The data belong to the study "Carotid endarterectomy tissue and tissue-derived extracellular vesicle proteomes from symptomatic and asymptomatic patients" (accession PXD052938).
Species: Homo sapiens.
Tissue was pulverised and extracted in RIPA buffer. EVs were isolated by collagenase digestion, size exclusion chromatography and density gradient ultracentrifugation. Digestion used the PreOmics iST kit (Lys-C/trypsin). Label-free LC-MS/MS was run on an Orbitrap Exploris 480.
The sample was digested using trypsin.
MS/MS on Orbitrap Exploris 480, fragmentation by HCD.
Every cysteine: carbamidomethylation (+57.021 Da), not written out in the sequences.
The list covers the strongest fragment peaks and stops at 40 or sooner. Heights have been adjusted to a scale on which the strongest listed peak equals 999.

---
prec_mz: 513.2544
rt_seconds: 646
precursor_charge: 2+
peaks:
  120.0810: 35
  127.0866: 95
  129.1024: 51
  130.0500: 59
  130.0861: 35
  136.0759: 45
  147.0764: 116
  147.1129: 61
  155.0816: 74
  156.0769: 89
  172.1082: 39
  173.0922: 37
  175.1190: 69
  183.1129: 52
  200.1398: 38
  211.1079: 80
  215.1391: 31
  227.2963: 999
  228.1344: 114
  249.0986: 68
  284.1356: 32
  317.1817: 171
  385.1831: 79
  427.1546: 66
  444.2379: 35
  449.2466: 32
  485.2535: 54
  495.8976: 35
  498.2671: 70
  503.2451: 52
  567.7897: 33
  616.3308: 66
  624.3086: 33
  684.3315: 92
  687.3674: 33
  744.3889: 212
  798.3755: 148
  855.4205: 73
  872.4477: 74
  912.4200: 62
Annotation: 156.0769 -> y1 +H, 284.1356 -> y2 +Q, 385.1831 -> y3 +T, 498.2671 -> y4 +I, 684.3315 -> y6 +GE, 798.3755 -> y7 +N, 912.4200 -> y8 +N, 228.1344 -> b2 +LN, 211.1079 -> b2-NH3, 200.1398 -> a2
Top candidate: LNNGEITQH, secure
Formula: C42H68N14O16; Calculated mass: 1024.4938 Da; Precursor mass error: +0.5 ppm; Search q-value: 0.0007; From protein: C4b-binding protein alpha chain (C4BPA, P04003); Position in protein: 370-378; Species: Homo sapiens; Observed mass: 1024.494 Da; Peptide ends: one end was not made by the enzyme; Order taken from the database: G4-E5